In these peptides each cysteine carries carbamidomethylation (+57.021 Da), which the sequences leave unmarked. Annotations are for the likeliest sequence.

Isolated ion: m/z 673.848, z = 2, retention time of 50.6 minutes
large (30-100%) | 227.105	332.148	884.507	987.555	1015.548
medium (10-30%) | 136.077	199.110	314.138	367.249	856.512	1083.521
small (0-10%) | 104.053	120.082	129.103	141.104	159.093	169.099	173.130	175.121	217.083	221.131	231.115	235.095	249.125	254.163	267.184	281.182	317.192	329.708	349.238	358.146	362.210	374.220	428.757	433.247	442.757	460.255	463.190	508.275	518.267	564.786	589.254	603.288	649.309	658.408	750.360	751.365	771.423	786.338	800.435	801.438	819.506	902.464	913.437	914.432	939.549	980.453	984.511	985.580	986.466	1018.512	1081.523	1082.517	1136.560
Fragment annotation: 104.053 = Imm-M; 199.110 = int PE-CO; 217.083 = y2-H2O; 227.105 = int PE; 235.095 = y2; 254.163 = int PR; 314.138 = y3-H2O; 329.708 = b6 2+; 332.148 = y3; 349.238 = b3-H2O; 358.146 = int PEM; 367.249 = b3; 442.757 = b8 2+; 463.190 = y4; 508.275 = b9 2+; 518.267 = int PPPPE; 649.309 = int PPPPEM; 658.408 = b6; 786.338 = y7; 856.512 = a8; 884.507 = b8; 980.453 = y9; 987.555 = a9; 1015.548 = b9; 1136.560 = y10
Peptide call: LPRPPPPEMPES (99%)
Modifications: none; Molecular formula: C60H95N15O18S; Calculated mass: 1345.6700 Da; Backbone bonds with an ion: 7 of 11; From protein: Solute carrier family 25 member 3 (SLC25A3, Q00325); Observed mass: 1345.681 Da; Specificity: one end was not made by the enzyme; Stretches of unproven order: L1-P2, P7-E8, E11-S12

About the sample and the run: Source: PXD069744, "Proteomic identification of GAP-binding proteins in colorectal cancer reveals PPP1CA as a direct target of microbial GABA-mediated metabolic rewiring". The sample comes from Homo sapiens. Sample conditions: strain: RKO; material: cell lysate; health: colorectal cancer; treatment: vehicle (DMSO). The enzyme used for digestion was trypsin. Instrument: Orbitrap Fusion Lumos; fragmentation: HCD.